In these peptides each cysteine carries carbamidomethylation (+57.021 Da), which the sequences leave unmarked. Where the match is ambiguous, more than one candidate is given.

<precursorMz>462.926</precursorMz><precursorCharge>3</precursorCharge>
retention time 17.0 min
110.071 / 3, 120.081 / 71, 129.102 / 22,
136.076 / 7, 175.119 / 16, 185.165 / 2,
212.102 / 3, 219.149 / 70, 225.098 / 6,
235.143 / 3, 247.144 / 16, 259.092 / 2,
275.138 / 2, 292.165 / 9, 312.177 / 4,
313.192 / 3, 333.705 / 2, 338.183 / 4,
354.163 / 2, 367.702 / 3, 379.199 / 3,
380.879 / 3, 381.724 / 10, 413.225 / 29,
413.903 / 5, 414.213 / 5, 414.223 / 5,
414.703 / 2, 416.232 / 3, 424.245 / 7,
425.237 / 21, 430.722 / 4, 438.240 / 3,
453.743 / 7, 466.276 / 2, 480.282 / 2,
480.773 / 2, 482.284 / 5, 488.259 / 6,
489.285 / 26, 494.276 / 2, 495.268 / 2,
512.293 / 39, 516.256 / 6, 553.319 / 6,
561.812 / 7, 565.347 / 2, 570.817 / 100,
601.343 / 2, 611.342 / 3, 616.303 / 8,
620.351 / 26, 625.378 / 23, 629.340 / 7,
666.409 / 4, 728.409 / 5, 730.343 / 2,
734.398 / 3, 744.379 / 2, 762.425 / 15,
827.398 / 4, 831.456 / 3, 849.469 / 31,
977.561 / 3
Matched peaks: 175.119 y1 +R, 312.177 y2 +H, 413.225 y3 +T, 512.293 y4 +V, 625.378 y5 +L, 313.192 y5^2, 381.724 y6^2 +H, 849.469 y7 +S, 425.237 y7^2, 977.561 y8 +K, 489.285 y8^2, 570.817 y9^2 +Y, 380.879 y9^3, 620.351 y10^2 +V, 413.903 y10^3, 247.144 b2 +FV, 438.240 b7^2, 494.276 y4-H2O, 495.268 y4-NH3, 831.456 y7-H2O, 416.232 y7-H2O^2, 480.282 y8-H2O^2, 480.773 y8-NH3^2, 561.812 y9-H2O^2, 611.342 y10-H2O^2, 744.379 b6-H2O, 219.149 a2, 225.098 internal-SH, 292.165 internal-YK, 338.183 internal-SHL, 379.199 internal-YKS, 466.276 internal-KSHL, 516.256 internal-YKSH, 110.071 Imm-H, 120.081 Imm-F, 136.076 Imm-Y, 414.223 y3 isotope
Hits:
#1 FVYKSHLVTHR	0.99
PTMs: none | Formula: C65H99N19O15 | Explained intensity: 81% | Cleavages seen: 10 of 10 | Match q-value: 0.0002 | Order not shown by the fragments: none

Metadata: Sample details: run type: standard; material: synthetic tryptic peptide pool. The fragmentation method was HCD, and the measurements were made on Orbitrap Fusion ETD. These are synthetic peptides, not a digest.